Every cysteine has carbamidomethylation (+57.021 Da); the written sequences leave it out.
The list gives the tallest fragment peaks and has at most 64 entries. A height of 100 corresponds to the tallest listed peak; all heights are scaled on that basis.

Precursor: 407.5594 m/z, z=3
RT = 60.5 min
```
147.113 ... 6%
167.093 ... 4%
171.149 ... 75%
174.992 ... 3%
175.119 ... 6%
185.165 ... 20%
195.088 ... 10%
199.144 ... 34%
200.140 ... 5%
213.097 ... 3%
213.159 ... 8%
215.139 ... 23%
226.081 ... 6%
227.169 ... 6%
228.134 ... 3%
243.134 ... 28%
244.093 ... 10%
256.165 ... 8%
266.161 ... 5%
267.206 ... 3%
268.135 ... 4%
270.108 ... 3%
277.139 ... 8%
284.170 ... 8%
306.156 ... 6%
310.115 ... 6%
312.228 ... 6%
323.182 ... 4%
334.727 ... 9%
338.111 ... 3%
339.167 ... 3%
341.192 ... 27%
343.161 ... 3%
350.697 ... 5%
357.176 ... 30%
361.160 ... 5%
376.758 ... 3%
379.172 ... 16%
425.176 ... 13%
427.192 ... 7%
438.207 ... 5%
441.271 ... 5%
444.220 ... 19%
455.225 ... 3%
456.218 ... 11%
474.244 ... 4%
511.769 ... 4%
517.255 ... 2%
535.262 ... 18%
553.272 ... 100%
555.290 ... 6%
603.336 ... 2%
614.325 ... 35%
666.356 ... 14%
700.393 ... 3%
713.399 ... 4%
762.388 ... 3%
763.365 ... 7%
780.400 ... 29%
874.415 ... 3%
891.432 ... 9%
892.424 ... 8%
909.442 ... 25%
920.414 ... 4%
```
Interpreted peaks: y1 (147.11), y2 (284.17), y3 (341.19), y4 (456.22), y5 (553.27), y5(2+) (277.14), y6 (666.36), y7 (780.40), y8 (909.44), y8(2+) (455.23), y9(2+) (511.77), b2 (199.14), b3 (312.23), b4 (441.27), y2-H2O (266.16), y3-H2O (323.18), y4-H2O (438.21), y5-H2O (535.26), y5-H2O(2+) (268.14), y7-H2O (762.39), y7-NH3 (763.37), y8-H2O (891.43), a2 (171.15), internal GH-CO (167.09), internal VI-CO (185.17), internal GH (195.09), internal NL-CO (200.14), internal VI (213.16), internal IE-CO (215.14), internal EN-H2O (226.08), internal NL (228.13), internal IE (243.13), internal EN (244.09), internal PDG (270.11), internal DGH (310.12), internal IEN-H2O (339.17), internal IEN (357.18)
First choice: VVIENLPDGHK, 99%
Modified residues: none | Molecular formula: C54H89N15O17 | Theoretical neutral mass: 1219.6561 Da | Share of listed intensity explained: 75% | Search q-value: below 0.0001 | Organism: Bdellovibrio bacteriovorus | Measured neutral mass: 1219.656 Da | Order taken from the database: none

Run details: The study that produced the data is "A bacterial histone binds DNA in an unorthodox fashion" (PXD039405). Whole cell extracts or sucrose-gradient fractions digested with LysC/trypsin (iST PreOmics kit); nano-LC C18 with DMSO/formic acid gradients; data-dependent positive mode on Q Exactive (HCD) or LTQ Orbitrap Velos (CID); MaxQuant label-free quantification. The sample was digested using trypsin. These are HCD spectra.